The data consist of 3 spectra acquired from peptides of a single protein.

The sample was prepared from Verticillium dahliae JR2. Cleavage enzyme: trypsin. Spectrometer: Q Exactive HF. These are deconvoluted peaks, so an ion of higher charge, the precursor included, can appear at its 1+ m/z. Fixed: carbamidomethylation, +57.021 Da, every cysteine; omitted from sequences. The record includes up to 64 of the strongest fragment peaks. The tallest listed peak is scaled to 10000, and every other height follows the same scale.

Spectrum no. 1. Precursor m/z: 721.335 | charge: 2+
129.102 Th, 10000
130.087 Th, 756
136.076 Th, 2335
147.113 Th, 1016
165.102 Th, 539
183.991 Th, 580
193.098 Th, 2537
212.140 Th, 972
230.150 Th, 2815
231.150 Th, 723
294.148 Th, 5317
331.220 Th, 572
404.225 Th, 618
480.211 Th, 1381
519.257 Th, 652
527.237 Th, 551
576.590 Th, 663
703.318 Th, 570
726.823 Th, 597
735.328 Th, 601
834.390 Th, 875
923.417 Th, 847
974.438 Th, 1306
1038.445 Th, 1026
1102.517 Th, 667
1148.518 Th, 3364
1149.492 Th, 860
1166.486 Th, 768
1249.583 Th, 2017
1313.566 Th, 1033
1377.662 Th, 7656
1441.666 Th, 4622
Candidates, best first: {"KFQDSEVQADM(+15.99)K": "99%"}
Labelled peaks: y1-H2O at 129.102 | y1-NH3 at 130.087 | y1 at 147.113 | y2-CH4SO at 230.150 | y2 at 294.148 | b3 at 404.225 | y4 at 480.211 | b4 at 519.257 | b6 at 735.328 | b7 at 834.390 | y8 at 923.417 | y9-CH4SO at 974.438 | y9 at 1038.445 | b10 at 1148.518 | y10-NH3 at 1149.492 | y10 at 1166.486 | y11 at 1313.566 | precursor at 1441.666

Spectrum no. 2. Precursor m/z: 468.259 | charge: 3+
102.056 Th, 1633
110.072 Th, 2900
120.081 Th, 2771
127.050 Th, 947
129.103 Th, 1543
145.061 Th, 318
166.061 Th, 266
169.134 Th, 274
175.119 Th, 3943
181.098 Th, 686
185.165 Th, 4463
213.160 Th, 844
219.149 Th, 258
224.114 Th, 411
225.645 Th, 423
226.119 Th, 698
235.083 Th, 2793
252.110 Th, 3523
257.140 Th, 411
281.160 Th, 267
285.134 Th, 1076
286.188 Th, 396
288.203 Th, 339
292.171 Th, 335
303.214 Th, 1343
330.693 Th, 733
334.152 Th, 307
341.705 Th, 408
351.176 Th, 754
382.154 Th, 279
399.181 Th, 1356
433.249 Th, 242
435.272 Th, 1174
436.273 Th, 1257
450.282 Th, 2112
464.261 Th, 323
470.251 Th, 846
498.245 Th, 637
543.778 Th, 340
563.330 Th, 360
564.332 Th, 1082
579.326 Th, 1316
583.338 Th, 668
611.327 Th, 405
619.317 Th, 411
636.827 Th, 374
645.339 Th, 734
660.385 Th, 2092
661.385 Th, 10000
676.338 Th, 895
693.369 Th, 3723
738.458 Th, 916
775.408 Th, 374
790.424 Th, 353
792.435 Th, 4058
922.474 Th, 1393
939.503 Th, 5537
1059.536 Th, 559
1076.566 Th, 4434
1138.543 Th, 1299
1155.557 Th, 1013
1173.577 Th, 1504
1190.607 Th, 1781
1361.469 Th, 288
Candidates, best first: {"LVNHFVNEFKR": "99%"}
Labelled peaks: Imm-E at 102.056 | Imm-H at 110.072 | Imm-F at 120.081 | y1 at 175.119 | a2 at 185.165 | b2 at 213.160 | int NH-CO at 224.114 | y3²⁺ at 225.645 | int NH at 252.110 | int HF-CO at 257.140 | y4-H2O²⁺ at 281.160 | int HF at 285.134 | y2-NH3 at 286.188 | y2 at 303.214 | int VNH at 351.176 | int NHF at 399.181 | y3 at 450.282 | b4 at 464.261 | y7²⁺ at 470.251 | int VNHF at 498.245 | y4 at 579.326 | a5 at 583.338 | b5 at 611.327 | y10-NH3²⁺ at 636.827 | y10²⁺ at 645.339 | y5-NH3 at 676.338 | y5 at 693.369 | y6-NH3 at 775.408 | y6 at 792.435 | y7-NH3 at 922.474 | y7 at 939.503 | y8-NH3 at 1059.536 | y8 at 1076.566 | y9-NH3 at 1173.577 | y9 at 1190.607

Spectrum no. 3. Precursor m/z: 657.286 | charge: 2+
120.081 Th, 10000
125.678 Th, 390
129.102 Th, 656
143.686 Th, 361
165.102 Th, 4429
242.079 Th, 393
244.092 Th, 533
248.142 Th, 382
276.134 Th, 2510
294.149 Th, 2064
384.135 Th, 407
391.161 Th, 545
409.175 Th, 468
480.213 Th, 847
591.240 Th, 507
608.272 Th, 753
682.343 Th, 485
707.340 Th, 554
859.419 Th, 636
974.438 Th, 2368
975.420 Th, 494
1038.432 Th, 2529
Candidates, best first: {"FQDSEVQADM(+15.99)K": "99%"}
Labelled peaks: Imm-F at 120.081 | y1-H2O at 129.102 | int QD at 244.092 | a2 at 248.142 | b2 at 276.134 | y2 at 294.149 | b3 at 391.161 | y3 at 409.175 | y4 at 480.213 | y5-NH3 at 591.240 | y5 at 608.272 | y6 at 707.340 | y8-CH4SO at 859.419 | y9-CH4SO at 974.438 | y9 at 1038.432

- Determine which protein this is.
  Hsp70-like protein (BJF96_g302, A0A2J8E5I6).

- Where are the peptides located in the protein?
  KFQDSEVQADMK (78-89), FQDSEVQADMK (79-89), LVNHFVNEFKR (238-248).

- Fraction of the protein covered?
  covered=23; length=651 residues; coverage=4%